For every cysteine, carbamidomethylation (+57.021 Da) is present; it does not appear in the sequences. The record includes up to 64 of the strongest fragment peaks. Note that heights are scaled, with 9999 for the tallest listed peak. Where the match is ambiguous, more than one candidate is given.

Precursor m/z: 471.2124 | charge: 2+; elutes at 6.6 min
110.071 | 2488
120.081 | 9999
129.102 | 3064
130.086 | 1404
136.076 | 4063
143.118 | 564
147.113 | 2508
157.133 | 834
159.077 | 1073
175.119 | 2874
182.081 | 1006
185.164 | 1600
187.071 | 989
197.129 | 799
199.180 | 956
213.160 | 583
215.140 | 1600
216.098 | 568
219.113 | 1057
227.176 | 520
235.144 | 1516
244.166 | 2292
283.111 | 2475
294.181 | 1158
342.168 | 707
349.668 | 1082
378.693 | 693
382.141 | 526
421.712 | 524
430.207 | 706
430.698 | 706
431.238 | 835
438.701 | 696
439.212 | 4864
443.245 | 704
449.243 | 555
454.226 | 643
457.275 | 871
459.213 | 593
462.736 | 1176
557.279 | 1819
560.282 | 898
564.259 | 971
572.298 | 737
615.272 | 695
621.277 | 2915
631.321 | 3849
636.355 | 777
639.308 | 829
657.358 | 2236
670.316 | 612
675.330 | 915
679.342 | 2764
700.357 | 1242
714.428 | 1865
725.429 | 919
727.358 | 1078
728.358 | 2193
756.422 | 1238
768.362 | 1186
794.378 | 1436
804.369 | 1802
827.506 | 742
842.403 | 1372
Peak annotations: 120.081 (immonium F), 439.212 (precursor-CH4SO^2+), 136.076 (immonium Y), 631.321 (y5), 129.102 (y1-H2O), 147.113 (y1), 110.071 (immonium H), 283.111 (a2), 794.378 (y6), 130.086 (y1-NH3), 294.181 (y2), 560.282 (y4), 431.238 (y3), 382.141 (b3)
Peptide: M[Oxidation]YAEHFK
Confidence: firm
Close rivals: none
Modifications: oxidation on M1 | Calculated monoisotopic mass: 940.4113 Da | Precursor error: -1.1 ppm | Intensity explained: 41% | Bond coverage: 6 of 6 | Observed mass: 940.410 Da | Order not shown by the fragments: none

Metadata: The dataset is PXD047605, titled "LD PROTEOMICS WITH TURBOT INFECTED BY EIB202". The sample is from Scophthalmus maximus. Experimental condition: material: liver lipid droplets; time: 48 hours post-injection; treatment: PBS injection (control). Digestion enzyme: trypsin. For these measurements the instrument was Q Exactive HF and fragmentation was done by HCD.